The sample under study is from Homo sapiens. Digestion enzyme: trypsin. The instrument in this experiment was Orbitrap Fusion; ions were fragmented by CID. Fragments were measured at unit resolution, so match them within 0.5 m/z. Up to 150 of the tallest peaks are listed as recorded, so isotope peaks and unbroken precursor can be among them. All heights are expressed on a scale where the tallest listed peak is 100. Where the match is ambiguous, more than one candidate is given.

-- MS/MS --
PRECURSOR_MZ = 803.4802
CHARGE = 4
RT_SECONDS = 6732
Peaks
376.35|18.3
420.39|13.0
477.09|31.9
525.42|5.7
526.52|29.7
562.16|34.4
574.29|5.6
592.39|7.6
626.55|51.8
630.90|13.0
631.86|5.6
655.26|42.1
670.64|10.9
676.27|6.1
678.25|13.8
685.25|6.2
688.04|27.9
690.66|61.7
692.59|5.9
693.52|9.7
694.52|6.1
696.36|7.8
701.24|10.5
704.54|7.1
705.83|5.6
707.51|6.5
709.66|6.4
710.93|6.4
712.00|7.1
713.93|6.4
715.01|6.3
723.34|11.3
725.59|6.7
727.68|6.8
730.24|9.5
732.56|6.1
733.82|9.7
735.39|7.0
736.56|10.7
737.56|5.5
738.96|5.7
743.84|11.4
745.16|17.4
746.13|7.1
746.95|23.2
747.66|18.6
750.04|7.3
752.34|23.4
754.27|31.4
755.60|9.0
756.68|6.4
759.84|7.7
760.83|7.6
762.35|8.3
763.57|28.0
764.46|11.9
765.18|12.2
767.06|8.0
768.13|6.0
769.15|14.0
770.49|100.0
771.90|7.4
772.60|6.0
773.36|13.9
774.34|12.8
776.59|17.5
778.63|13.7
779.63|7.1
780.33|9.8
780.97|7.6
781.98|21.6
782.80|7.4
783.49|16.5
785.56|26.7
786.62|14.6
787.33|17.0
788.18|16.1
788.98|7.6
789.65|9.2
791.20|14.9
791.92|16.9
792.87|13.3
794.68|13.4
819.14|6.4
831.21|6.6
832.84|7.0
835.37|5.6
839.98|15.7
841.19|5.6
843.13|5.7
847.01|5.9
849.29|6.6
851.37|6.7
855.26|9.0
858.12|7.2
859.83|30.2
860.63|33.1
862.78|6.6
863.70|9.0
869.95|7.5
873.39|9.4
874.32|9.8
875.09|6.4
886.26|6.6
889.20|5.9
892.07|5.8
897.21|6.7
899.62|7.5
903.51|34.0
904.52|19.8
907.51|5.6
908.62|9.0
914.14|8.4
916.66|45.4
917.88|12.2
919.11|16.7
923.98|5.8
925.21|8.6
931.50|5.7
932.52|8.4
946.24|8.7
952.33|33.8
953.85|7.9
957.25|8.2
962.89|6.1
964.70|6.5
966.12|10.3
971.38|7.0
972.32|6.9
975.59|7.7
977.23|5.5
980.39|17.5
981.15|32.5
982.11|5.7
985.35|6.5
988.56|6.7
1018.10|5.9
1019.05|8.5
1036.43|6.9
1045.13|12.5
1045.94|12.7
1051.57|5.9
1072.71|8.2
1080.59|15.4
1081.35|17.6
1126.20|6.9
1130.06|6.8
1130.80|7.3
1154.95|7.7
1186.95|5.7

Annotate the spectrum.
376.35 = y1+, 420.39 = b5++, 477.09 = b6++, 526.52 = b7++, 562.16 = b8++, 592.39 = y3+, 626.55 = b9++, 655.26 = b10++, 690.66 = b11++, 693.52 = y4+, 746.95 = b12++, 770.49 = b17+++, 855.26 = b14++, 859.83 = y11++, 903.51 = y6+, 904.52 = y6+ M+1, 916.66 = y12++, 919.11 = b15++, 952.33 = y13++, 1045.13 = y15++, 1080.59 = y16++

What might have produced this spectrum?
(tmt)-RLNIIIVAEGAIDTQNK(tmt)PITSEK(tmt) - 99%

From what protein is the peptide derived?
ATP-dependent 6-phosphofructokinase, platelet type (PFKP, Q01813), residues 265 to 287.